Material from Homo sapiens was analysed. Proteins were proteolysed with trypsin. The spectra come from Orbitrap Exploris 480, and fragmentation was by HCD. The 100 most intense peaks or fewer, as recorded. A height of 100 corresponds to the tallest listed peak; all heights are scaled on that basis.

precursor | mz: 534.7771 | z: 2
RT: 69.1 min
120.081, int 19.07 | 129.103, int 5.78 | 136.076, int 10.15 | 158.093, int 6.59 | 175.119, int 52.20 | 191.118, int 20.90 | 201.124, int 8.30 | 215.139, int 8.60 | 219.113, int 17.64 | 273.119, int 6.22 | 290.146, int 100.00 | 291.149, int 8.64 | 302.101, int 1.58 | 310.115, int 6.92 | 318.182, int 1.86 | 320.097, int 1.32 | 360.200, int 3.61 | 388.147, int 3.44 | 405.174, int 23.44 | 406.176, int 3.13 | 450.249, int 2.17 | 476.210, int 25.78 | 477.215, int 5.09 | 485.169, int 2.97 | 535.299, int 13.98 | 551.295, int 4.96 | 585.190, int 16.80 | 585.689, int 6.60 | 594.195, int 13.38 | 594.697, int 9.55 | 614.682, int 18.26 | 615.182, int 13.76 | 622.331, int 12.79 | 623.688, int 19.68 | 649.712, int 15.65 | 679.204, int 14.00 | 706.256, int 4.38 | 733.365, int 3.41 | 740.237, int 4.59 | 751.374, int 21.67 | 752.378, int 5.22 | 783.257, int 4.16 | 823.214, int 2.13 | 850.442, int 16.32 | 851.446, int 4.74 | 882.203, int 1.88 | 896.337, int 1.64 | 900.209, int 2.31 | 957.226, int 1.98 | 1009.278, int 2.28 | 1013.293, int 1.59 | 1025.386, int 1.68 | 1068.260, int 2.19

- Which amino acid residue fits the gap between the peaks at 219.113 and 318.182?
  The spacing comes out at 99.069. That corresponds to valine (V), residue mass 99.068.

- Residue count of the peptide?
  9 residues.

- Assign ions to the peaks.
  [(175.119, "y1 +R"), (450.249, "y3 +FQ"), (551.295, "y4 +T"), (622.331, "y5 +A"), (751.374, "y6 +E"), (850.442, "y7 +V"), (219.113, "b2 +AF"), (318.182, "b3 +V"), (158.093, "y1-NH3"), (733.365, "y6-H2O"), (191.118, "a2"), (120.081, "immonium F"), (752.378, "y6 isotope"), (851.446, "y7 isotope")]

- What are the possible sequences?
  1) AFVEATFQR (0.99)

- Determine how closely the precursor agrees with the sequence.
  Calculated m/z: 534.7773; error: -0.3 ppm.

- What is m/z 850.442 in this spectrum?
  m/z 850.442: y7, the last 7 residues (VEATFQR), charge 1+.

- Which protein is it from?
  DNA-directed RNA polymerase III subunit RPC5 (POLR3E, Q9NVU0), residues 564 to 572.